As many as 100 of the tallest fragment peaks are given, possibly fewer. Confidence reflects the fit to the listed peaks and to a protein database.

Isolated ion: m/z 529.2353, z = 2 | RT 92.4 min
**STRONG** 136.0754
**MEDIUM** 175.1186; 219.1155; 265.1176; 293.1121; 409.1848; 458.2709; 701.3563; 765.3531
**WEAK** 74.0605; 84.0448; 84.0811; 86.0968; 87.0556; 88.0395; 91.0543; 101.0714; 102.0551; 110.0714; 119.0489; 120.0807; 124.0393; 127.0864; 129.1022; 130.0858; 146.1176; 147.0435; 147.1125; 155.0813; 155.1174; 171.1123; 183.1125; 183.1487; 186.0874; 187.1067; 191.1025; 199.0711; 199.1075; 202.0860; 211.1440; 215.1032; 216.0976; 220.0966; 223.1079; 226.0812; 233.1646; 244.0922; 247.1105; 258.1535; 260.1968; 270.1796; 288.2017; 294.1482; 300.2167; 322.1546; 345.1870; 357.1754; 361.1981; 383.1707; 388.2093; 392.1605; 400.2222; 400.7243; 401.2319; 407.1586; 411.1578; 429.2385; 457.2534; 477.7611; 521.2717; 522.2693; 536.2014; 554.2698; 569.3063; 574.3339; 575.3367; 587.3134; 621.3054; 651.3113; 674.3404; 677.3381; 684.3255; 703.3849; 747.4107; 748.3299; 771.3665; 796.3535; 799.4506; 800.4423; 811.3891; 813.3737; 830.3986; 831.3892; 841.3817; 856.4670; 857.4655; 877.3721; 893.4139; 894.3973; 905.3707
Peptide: YENELSM[+15.9949]R (confidence 99%)
PTMs: oxidation on M7
Formula: C43H68N12O17S
Monoisotopic mass: 1056.4546 Da
Precursor error: +1.4 ppm
Backbone bonds with an ion: 7 of 7
Fragment annotation: imm(E-H2O) at 84.04 | imm(L/I) at 86.10 | imm(N) at 87.06 | imm(E) at 102.06 | imm(Y) at 136.08 | y1 at 175.12 | int. EN-CO at 216.10 | int. EN-H2O at 226.08 | int. EN at 244.09 | y2-CH4SO at 258.15 | a2 at 265.12 | b2 at 293.11 | y2 at 322.15 | y3-CH4SO at 345.19 | int. NEL at 357.18 | y3-NH3 at 392.16 | b3 at 407.16 | y3 at 409.18 | y4-CH4SO at 458.27 | y4 at 522.27 | b4 at 536.20 | y5-CH4SO at 587.31 | y5 at 651.31 | y6-CH4SO at 701.36 | y6-NH3 at 748.33 | y6 at 765.35 | y7-CH4SO at 830.40 | y7-NH3 at 877.37 | y7 at 894.40

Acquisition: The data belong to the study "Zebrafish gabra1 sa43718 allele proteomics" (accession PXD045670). The sample analysed here came from Danio rerio. The sample: material: whole brain homogenate. The sample was digested using trypsin. Data were collected on Q Exactive.